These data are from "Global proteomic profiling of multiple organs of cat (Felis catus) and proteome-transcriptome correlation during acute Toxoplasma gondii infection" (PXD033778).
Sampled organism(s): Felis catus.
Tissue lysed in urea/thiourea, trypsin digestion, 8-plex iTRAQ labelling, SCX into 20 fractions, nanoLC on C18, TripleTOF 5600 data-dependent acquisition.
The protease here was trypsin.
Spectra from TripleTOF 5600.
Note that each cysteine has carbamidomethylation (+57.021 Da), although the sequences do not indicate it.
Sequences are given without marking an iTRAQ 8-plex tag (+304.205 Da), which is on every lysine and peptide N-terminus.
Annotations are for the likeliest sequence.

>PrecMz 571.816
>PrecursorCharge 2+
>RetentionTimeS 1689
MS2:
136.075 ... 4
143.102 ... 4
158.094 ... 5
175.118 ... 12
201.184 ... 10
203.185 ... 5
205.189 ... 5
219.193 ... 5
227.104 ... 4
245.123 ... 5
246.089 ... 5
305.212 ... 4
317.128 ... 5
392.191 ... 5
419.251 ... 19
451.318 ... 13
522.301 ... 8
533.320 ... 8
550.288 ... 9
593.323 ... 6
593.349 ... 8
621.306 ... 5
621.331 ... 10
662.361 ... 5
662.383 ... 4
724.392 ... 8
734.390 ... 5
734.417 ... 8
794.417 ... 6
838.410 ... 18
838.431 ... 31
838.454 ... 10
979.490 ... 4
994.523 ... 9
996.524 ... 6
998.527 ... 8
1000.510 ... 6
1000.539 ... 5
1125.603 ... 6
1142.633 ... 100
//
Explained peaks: 175.118 is y1 | 522.301 is y4 | 593.349 is y5 | 724.392 is y6 | 419.251 is b1 | 550.288 is b2 | 621.331 is b3 | 734.417 is b4 | 158.094 is y1-NH3 | 245.123 is y2-NH3 | 392.191 is y3-NH3 | 305.212 is intact tag
Sequence: NMALFSR 99%
Mods: only the fixed ones
Intensity explained: 25%
Bond coverage: 5 of 6
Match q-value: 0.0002
From protein: Thymocyte nuclear protein 1 (THYN1, A0ABI7XBA0)
Protein positions: 198-204
Organism: Felis catus
Order not shown by the fragments: F5-S6